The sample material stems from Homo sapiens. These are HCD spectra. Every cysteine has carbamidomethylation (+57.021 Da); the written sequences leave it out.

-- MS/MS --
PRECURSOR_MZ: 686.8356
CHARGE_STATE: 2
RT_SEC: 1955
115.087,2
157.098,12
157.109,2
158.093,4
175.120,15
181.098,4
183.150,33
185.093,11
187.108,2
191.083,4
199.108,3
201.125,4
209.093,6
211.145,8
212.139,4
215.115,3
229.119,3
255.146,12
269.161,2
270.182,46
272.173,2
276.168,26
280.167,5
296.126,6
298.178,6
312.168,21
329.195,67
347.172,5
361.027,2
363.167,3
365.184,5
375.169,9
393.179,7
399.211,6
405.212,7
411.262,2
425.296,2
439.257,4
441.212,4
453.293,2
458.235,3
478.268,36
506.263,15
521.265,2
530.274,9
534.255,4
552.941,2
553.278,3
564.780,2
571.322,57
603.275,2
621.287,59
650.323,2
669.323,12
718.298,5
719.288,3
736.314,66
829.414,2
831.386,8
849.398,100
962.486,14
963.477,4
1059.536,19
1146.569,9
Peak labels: 157.098 internal-PS-CO; 157.109 y1-H2O; 158.093 y1-NH3; 175.120 y1; 183.150 internal-PI-CO; 185.093 internal-PS; 199.108 a2; 201.125 internal-LD-CO; 209.093 b2-H2O; 211.145 internal-PI; 229.119 internal-LD; 276.168 y2; 280.167 internal-SPI-H2O; 296.126 b3-H2O; 298.178 internal-SPI; 393.179 b4-H2O; 405.212 y3; 411.262 internal-SPIL; 439.257 internal-PILD; 506.263 b5-H2O; 521.265 y9-H2O(2+); 530.274 y9(2+); 534.255 y4; 564.780 y10-H2O(2+); 603.275 y5-H2O; 621.287 y5; 718.298 y6-H2O; 719.288 y6-NH3; 736.314 y6; 831.386 y7-H2O; 849.398 y7; 962.486 y8; 1059.536 y9; 1146.569 y10
Match: EPSPILDSEETR
P(correct): 99%
Residues the ladder does not order: E1-P2